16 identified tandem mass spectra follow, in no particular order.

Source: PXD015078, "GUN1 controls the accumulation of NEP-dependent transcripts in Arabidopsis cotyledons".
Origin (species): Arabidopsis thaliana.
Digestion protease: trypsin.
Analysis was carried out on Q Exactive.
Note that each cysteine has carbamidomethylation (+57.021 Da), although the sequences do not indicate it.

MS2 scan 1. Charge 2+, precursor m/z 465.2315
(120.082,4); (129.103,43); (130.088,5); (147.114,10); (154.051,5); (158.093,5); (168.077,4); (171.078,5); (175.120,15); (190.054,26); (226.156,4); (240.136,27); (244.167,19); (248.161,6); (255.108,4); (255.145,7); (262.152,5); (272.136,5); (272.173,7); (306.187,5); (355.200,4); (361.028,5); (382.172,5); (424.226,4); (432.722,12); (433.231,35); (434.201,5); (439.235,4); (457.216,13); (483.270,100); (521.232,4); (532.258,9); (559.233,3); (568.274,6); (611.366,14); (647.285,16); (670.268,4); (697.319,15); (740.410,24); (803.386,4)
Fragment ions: 175.12 y1 | 272.17 y2 | 483.27 y4 | 611.37 y5 | 306.19 y5++ | 740.41 y6 | 190.05 b1 | 158.09 y1-NH3 | 255.15 y2-NH3 | 433.23 precursor-CH4SO++ | 226.16 internal-KP | 355.20 internal-EKP
Putative peptide: [Acetyl]-M[Oxidation]EKPNPR
Estimated confidence: almost certain, 99%
Alternative assignments: none
Modified residues: acetylation on the N-terminus and oxidation on M1 | Molecular formula: C38H64N12O13S | Protein match: Calcium-dependent protein kinase 4 (CPK4, Q38869)

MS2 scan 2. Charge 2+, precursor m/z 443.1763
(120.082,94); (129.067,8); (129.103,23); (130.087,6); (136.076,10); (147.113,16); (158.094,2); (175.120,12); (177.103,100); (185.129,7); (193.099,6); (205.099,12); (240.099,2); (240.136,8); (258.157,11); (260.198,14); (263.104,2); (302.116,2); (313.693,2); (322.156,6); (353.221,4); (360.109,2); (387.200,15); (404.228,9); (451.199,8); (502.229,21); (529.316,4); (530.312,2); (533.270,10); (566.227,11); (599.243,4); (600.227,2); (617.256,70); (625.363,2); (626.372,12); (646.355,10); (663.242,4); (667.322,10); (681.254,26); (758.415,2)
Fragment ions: 175.12 y1 | 322.16 y2 | 451.20 y3 | 566.23 y4 | 681.25 y5 | 205.10 b2 | 158.09 y1-NH3 | 258.16 y2-CH4SO | 387.20 y3-CH4SO | 502.23 y4-CH4SO | 617.26 y5-CH4SO | 663.24 y5-H2O | 302.12 b3-H2O | 177.10 a2 | 263.10 internal-FD | 120.08 immonium F
Putative peptide: GFDDEM[Oxidation]R
Estimated confidence: almost certain, 99%
Alternative assignments: none
Modified residues: oxidation on M6 | Molecular formula: C35H52N10O15S

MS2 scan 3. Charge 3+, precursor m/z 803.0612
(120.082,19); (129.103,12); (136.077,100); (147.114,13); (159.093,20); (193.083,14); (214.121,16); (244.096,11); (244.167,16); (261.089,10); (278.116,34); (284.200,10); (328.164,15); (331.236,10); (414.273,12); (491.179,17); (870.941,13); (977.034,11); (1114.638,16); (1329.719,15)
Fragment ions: 147.11 y1 | 331.24 y3 | 1114.64 y10 | 1329.72 y12 | 278.12 b2 | 129.10 y1-H2O | 261.09 b2-NH3 | 244.10 internal-NE | 136.08 immonium Y | 159.09 immonium W
Putative peptide: YNEEVEGAWSQAYDHLALAIK
Estimated confidence: highly likely, 90%
Alternative assignments: none
Modified residues: none | Molecular formula: C109H159N27O35

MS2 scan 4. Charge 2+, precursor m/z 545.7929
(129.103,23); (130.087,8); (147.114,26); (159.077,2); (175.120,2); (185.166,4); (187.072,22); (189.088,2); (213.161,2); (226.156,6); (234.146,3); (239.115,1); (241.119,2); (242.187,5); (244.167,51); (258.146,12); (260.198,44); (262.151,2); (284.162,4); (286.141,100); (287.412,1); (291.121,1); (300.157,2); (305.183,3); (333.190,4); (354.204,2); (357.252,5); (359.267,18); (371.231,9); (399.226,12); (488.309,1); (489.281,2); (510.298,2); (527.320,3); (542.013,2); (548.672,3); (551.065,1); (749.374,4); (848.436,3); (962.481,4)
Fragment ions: 147.11 y1 | 234.15 y2 | 305.18 y3 | 749.37 y7 | 848.44 y8 | 962.48 y9 | 129.10 y1-H2O | 130.09 y1-NH3 | 258.15 y5-H2O++
Putative peptide: KNVSEEVASK
Estimated confidence: almost certain, 99%
Alternative assignments: none
Modified residues: none | Molecular formula: C45H79N13O18 | Protein match: Triosephosphate isomerase, chloroplastic (TIM, Q9SKP6)

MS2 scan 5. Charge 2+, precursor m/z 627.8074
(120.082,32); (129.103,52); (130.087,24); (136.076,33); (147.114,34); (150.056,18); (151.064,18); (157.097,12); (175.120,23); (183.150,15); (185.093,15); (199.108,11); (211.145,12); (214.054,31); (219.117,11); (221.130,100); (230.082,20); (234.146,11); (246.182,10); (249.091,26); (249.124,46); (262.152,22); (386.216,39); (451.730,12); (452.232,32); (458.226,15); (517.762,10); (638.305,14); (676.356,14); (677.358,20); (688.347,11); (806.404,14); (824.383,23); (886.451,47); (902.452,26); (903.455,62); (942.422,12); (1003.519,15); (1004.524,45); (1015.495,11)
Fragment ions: 175.12 y1 | 386.22 y3 | 638.31 y5 | 824.38 y6 | 517.76 y8++ | 136.08 immonium Y
Putative peptide: GYPIWHDPNR
Estimated confidence: highly likely, 90%
Alternative assignments: none
Modified residues: none | Molecular formula: C58H79N17O15

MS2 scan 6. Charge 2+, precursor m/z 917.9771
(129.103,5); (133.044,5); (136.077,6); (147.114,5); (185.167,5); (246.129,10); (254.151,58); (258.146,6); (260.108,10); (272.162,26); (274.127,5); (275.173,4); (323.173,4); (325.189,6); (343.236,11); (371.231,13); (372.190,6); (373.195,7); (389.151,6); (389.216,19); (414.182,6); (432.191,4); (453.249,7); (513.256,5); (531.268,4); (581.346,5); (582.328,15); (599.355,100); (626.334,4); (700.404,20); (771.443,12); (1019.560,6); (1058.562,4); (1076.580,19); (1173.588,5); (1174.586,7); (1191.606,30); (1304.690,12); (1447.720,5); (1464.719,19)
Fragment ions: 147.11 y1 | 275.17 y2 | 389.22 y3 | 599.36 y5 | 700.40 y6 | 771.44 y7 | 1019.56 y9 | 1076.58 y10 | 1191.61 y11 | 1304.69 y12 | 1464.72 y13 | 272.16 b3 | 371.23 b4 | 531.27 b5 | 129.10 y1-H2O | 258.15 y2-NH3 | 372.19 y3-NH3 | 582.33 y5-NH3 | 1058.56 y10-H2O | 1173.59 y11-H2O | 1174.59 y11-NH3 | 254.15 b3-H2O | 513.26 b5-H2O | 626.33 b6-H2O | 343.24 a4 | 260.11 internal-VC | 325.19 internal-PLN | 373.20 internal-LVC | 389.15 internal-CID | 453.25 internal-PLNQ | 133.04 immonium C(cam)
Putative peptide: GTLVCIDGTFATPLNQK
Estimated confidence: almost certain, 99%
Alternative assignments: none
Modified residues: only the fixed ones | Molecular formula: C80H131N21O26S

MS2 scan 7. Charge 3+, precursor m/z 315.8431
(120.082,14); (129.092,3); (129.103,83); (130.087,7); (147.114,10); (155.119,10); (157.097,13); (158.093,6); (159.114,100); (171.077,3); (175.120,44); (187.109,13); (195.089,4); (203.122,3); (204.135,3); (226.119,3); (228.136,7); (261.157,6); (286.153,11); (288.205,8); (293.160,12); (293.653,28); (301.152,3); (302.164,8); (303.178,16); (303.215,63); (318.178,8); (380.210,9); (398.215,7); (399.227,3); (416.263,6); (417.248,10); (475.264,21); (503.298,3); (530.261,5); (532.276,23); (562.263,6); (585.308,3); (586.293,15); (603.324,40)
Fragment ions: 175.12 y1 | 303.22 y2 | 475.26 y4 | 603.32 y5 | 302.16 y5++ | 380.21 y7++ | 187.11 b2 | 158.09 y1-NH3 | 585.31 y5-H2O | 586.29 y5-NH3 | 293.16 y5-H2O++ | 293.65 y5-NH3++ | 226.12 b3-H2O | 159.11 a2 | 129.10 internal-VG-CO | 157.10 internal-VG | 228.14 internal-VQ | 301.15 internal-GDK
Putative peptide: SVGVQGDKR
Estimated confidence: almost certain, 99%
Alternative assignments: none
Modified residues: none | Molecular formula: C38H68N14O14

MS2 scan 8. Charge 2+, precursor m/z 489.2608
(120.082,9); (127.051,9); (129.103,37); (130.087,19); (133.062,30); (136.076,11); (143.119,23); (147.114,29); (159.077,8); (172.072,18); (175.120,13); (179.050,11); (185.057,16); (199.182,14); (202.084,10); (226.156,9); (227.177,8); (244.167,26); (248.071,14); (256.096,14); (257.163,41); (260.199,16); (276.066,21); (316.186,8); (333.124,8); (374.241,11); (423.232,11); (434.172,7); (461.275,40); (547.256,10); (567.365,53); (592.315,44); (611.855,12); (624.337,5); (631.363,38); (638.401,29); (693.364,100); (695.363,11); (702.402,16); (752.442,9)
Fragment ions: 147.11 y1 | 260.20 y2 | 374.24 y3 | 461.28 y4 | 592.32 y5 | 693.36 y6 | 172.07 b3 | 129.10 y1-H2O | 130.09 y1-NH3 | 423.23 y8-H2O++ | 333.12 internal-MSN | 434.17 internal-TMSN
Putative peptide: GGGLTMSNLK
Estimated confidence: almost certain, 99%
Alternative assignments: none
Modified residues: none | Molecular formula: C40H72N12O14S

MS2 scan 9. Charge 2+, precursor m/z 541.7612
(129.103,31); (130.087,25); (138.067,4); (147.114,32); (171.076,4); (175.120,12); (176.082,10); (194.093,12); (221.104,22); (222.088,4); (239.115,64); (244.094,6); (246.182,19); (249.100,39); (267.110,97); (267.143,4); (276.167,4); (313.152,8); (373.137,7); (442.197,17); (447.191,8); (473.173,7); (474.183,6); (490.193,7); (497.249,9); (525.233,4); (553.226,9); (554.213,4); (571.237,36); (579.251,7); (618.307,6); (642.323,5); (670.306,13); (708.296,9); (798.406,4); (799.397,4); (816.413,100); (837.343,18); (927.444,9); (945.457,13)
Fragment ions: 147.11 y1 | 246.18 y2 | 618.31 y5 | 816.41 y7 | 945.46 y8 | 267.11 b2 | 579.25 b5 | 708.30 b6 | 837.34 b7 | 129.10 y1-H2O | 130.09 y1-NH3 | 798.41 y7-H2O | 799.40 y7-NH3 | 927.44 y8-H2O | 249.10 b2-H2O | 239.12 a2 | 244.09 internal-NE | 313.15 internal-PTN | 373.14 internal-NEE | 442.20 internal-EPTN | 474.18 internal-TNEE | 571.24 internal-PTNEE | 670.31 internal-PTNEEV
Putative peptide: HEPTNEEVK
Estimated confidence: almost certain, 99%
Alternative assignments: none
Modified residues: none | Molecular formula: C45H71N13O18

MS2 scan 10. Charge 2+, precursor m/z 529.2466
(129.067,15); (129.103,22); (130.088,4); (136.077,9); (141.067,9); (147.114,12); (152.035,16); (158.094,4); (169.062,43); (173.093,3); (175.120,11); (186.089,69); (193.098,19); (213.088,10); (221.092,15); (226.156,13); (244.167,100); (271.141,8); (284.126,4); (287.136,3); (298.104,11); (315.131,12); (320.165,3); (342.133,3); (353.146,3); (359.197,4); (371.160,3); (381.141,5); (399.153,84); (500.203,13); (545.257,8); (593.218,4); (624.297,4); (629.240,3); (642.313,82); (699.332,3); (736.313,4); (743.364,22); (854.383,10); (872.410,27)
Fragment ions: 147.11 y1 | 244.17 y2 | 359.20 y3 | 545.26 y5 | 642.31 y6 | 743.36 y7 | 872.41 y8 | 186.09 b2 | 315.13 b3 | 129.10 y1-H2O | 130.09 y1-NH3 | 226.16 y2-H2O | 624.30 y6-H2O | 854.38 y8-H2O | 169.06 b2-NH3 | 298.10 b3-NH3 | 399.15 b4-NH3 | 158.09 a2 | 287.14 a3 | 213.09 internal-DP | 284.13 internal-PGE | 342.13 internal-EDP
Putative peptide: GQETPGEDPK
Estimated confidence: almost certain, 99%
Alternative assignments: none
Modified residues: none | Molecular formula: C43H68N12O19

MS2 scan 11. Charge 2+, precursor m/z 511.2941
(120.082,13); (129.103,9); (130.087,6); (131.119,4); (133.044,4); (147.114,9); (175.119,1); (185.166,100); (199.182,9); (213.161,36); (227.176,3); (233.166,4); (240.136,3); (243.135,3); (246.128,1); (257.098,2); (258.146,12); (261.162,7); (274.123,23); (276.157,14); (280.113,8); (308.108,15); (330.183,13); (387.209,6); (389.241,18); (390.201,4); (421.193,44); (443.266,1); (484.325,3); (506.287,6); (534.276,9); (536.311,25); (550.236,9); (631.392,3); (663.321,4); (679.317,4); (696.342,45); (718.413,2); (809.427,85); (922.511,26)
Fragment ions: 147.11 y1 | 276.16 y2 | 389.24 y3 | 536.31 y4 | 696.34 y5 | 809.43 y6 | 922.51 y7 | 213.16 b2 | 129.10 y1-H2O | 130.09 y1-NH3 | 258.15 y2-H2O | 679.32 y5-NH3 | 185.17 a2 | 199.18 internal-LL-CO | 227.18 internal-LL | 233.17 internal-FL-CO | 243.14 internal-LE | 246.13 internal-LC-CO | 261.16 internal-FL | 274.12 internal-LC | 280.11 internal-CF-CO | 308.11 internal-CF | 387.21 internal-LLC | 421.19 internal-LCF | 534.28 internal-LLCF | 550.24 internal-CFLE | 120.08 immonium F | 133.04 immonium C(cam)
Putative peptide: VLLCFLEK
Estimated confidence: almost certain, 99%
Alternative assignments: none
Modified residues: only the fixed ones | Molecular formula: C48H80N10O12S

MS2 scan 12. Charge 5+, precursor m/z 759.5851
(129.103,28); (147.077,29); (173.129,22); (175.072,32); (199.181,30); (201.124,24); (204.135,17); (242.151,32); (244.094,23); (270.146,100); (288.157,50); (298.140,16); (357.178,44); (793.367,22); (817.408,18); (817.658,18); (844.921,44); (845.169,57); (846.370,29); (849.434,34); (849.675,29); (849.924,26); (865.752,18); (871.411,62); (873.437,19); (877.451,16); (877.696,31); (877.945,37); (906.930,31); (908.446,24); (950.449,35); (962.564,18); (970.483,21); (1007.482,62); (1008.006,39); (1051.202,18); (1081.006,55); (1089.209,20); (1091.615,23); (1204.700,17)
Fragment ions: 846.37 y6 | 793.37 y13++ | 871.41 y15++ | 906.93 y16++ | 950.45 y17++ | 1007.48 y18++ | 1081.01 y19++ | 865.75 y23+++ | 908.45 y24+++ | 970.48 y26+++ | 1089.21 y29+++ | 175.07 b2 | 288.16 b3 | 129.10 y1-H2O | 270.15 b3-H2O | 147.08 a2 | 173.13 internal-SL-CO | 201.12 internal-SL | 242.15 internal-LQ | 244.09 internal-QD | 357.18 internal-LQD
Putative peptide: SSLLQDIQSVKPTHVFNSAGVTGRPNVDWCESHK
Estimated confidence: highly likely, 90%
Alternative assignments: none
Modified residues: only the fixed ones | Molecular formula: C164H257N49O53S | Protein match: Trifunctional UDP-glucose 4,6-dehydratase/UDP-4-keto-6-deoxy-D-glucose 3,5-epimerase/UDP-4-keto-L-rhamnose-reductase RHM1 (RHM1, Q9SYM5)

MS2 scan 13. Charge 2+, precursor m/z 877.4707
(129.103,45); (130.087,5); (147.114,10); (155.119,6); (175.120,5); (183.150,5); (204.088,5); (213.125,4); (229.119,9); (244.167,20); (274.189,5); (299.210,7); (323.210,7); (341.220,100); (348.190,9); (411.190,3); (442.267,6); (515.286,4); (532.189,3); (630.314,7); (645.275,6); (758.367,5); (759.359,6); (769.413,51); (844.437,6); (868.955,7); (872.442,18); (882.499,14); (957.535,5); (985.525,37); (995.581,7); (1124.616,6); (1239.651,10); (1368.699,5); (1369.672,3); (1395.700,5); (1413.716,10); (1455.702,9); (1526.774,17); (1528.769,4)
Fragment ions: 147.11 y1 | 244.17 y2 | 341.22 y3 | 442.27 y4 | 769.41 y7 | 882.50 y8 | 995.58 y9 | 1124.62 y10 | 1239.65 y11 | 1368.70 y12 | 1526.77 y14 | 299.21 b3 | 515.29 b5 | 630.31 b6 | 759.36 b7 | 872.44 b8 | 985.53 b9 | 1413.72 b13 | 129.10 y1-H2O | 130.09 y1-NH3 | 323.21 y3-H2O | 1395.70 b13-H2O | 957.54 a9 | 868.96 precursor-NH3++
Putative peptide: KVASEDEIIPETTPPK
Estimated confidence: almost certain, 99%
Alternative assignments: none
Modified residues: none | Molecular formula: C77H128N18O28

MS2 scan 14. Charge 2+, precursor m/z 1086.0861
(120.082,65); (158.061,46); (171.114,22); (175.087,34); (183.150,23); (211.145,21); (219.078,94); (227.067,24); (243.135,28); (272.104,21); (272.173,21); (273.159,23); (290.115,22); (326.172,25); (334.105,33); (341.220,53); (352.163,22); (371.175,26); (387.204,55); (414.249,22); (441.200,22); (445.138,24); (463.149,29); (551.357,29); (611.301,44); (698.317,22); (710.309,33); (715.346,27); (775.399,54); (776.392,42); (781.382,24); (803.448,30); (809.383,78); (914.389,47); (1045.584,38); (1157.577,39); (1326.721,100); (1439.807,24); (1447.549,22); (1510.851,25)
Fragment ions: 341.22 y3 | 551.36 y5 | 1326.72 y12 | 1439.81 y13 | 1510.85 y14 | 715.35 b7-NH3 | 120.08 immonium F
Putative peptide: NTFANLALPLFSMAEPLPPK
Estimated confidence: highly likely, 90%
Alternative assignments: none
Modified residues: none | Molecular formula: C102H159N23O27S

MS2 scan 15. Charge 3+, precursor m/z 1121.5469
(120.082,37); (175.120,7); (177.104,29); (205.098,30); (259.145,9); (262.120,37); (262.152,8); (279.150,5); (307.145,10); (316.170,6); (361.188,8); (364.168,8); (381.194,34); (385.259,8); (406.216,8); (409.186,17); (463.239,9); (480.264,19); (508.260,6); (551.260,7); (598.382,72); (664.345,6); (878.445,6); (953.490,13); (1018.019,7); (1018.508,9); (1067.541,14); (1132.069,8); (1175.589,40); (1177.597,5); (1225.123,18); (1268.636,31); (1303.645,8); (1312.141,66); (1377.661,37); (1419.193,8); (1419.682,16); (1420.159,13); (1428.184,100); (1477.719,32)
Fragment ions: 175.12 y1 | 385.26 y3 | 598.38 y5 | 953.49 y17++ | 1018.02 y18++ | 1067.54 y19++ | 1132.07 y20++ | 1175.59 y21++ | 1225.12 y22++ | 1268.64 y23++ | 1312.14 y24++ | 1377.66 y25++ | 1428.18 y26++ | 1477.72 y27++ | 205.10 b2 | 262.12 b3 | 409.19 b4 | 508.26 b5 | 1303.65 y24-NH3++ | 1419.19 y26-H2O++ | 177.10 a2 | 381.19 a4 | 480.26 a5 | 120.08 immonium F
Putative peptide: GFGFVTMSSVSEVEAAAQQFNGYELDGRPLR
Estimated confidence: almost certain, 99%
Alternative assignments: none
Modified residues: none | Molecular formula: C148H224N40O48S

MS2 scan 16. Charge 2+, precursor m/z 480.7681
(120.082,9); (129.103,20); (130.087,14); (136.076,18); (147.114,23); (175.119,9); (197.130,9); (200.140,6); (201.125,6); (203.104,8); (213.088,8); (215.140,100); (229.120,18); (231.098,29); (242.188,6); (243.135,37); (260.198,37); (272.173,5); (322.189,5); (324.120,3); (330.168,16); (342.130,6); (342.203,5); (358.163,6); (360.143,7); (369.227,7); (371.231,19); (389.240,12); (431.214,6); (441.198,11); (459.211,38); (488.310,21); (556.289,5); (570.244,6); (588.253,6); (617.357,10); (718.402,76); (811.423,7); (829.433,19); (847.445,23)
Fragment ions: 147.11 y1 | 260.20 y2 | 389.24 y3 | 488.31 y4 | 617.36 y5 | 718.40 y6 | 847.45 y7 | 243.14 b2 | 129.10 y1-H2O | 130.09 y1-NH3 | 242.19 y2-H2O | 371.23 y3-H2O | 829.43 y7-H2O | 215.14 a2 | 201.13 internal-EV-CO | 203.10 internal-ET-CO | 213.09 internal-ET-H2O | 229.12 internal-EV | 231.10 internal-ET | 330.17 internal-TEV | 342.13 internal-ETE-H2O | 342.20 internal-VEI | 358.16 internal-EVE | 360.14 internal-ETE | 459.21 internal-ETEV
Putative peptide: LETEVEIK
Estimated confidence: almost certain, 98%
Alternative assignments: none
Modified residues: none | Molecular formula: C42H73N9O16